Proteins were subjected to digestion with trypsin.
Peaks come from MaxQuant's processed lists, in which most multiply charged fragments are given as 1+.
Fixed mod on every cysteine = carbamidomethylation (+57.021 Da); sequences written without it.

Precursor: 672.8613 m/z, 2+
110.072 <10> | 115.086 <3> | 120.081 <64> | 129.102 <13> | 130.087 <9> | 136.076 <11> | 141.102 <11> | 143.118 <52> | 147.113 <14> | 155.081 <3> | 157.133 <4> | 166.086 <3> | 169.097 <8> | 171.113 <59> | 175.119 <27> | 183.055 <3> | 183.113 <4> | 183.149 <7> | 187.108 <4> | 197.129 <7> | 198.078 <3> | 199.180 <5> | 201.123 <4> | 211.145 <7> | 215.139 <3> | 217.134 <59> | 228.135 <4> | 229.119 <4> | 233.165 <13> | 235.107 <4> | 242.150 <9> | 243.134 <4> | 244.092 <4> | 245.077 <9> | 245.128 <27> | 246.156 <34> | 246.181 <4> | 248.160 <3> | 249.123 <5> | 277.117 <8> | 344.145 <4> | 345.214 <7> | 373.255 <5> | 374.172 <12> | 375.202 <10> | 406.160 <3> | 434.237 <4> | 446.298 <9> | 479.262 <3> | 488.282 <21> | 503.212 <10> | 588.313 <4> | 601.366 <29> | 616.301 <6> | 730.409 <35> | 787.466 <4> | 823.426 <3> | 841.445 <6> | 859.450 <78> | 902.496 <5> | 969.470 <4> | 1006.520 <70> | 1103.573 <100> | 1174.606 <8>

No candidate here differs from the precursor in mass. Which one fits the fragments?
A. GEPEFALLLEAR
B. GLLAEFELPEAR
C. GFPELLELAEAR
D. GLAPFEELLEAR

GLAPFEELLEAR, candidate D. b and y ions that find a matching peak: 5 for A, 5 for B, 3 for C and 12 for D.

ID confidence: almost certain
Peaks accounted for:
| m/z | ion |
|---|---|
| 175.119 | y1 |
| 246.156 | y2 |
| 375.202 | y3 |
| 488.282 | y4 |
| 601.366 | y5 |
| 730.409 | y6 |
| 859.450 | y7 |
| 1006.520 | y8 |
| 1103.573 | y9 |
| 1174.606 | y10 |
| 171.113 | b2 |
| 242.150 | b3 |
| 841.445 | y7-H2O |
| 143.118 | a2 |
| 141.102 | internal AP-CO |
| 169.097 | internal AP |
| 215.139 | internal EL-CO |
| 217.134 | internal PF-CO |
| 243.134 | internal EL |
| 245.128 | internal PF |
| 249.123 | internal FE-CO |
| 277.117 | internal FE |
| 374.172 | internal PFE |
| 406.160 | internal FEE |
| 503.212 | internal PFEE |
| 616.301 | internal PFEEL |
| 120.081 | immonium F |